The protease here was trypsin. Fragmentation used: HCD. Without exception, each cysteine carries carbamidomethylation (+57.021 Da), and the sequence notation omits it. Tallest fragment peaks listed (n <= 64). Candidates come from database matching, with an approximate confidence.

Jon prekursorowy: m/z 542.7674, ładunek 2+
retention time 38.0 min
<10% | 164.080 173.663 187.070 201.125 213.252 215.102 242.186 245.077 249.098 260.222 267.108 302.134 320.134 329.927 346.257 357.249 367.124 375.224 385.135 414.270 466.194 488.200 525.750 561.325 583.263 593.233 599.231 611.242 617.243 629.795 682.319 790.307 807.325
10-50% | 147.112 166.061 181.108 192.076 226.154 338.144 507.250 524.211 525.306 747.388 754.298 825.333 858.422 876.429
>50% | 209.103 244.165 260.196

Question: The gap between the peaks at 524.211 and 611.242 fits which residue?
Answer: Here the gap is 87.031, a match for serine (S) with its residue mass of 87.032.

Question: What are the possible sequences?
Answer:
1. AHEGESVDIK (99%)

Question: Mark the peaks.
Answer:
  147.112 y1
  181.108 a2
  187.070 internal-EG
  209.103 b2
  215.102 internal-VD
  242.186 y2-H2O
  249.098 internal-HE-H2O
  260.196 y2
  267.108 internal-HE
  302.134 internal-SVD
  320.134 b3-H2O
  338.144 b3
  375.224 y3
  507.250 y9²⁺
  524.211 b5
  561.325 y5
  593.233 b6-H2O
  611.242 b6
  747.388 y7
  807.325 b8-H2O
  825.333 b8
  858.422 y8-H2O
  876.429 y8

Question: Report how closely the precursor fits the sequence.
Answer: The m/z should be 542.7671 in theory, so the error is +0.5 ppm.

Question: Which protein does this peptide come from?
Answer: Uncharacterized protein (Bd2227, Q6MKZ9, Bdellovibrio bacteriovorus), residues 63 to 72.

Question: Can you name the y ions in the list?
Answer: y1, y2, y3, y5, y7, y8 and y9.

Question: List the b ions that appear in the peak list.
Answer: b2, b3, b5, b6 and b8.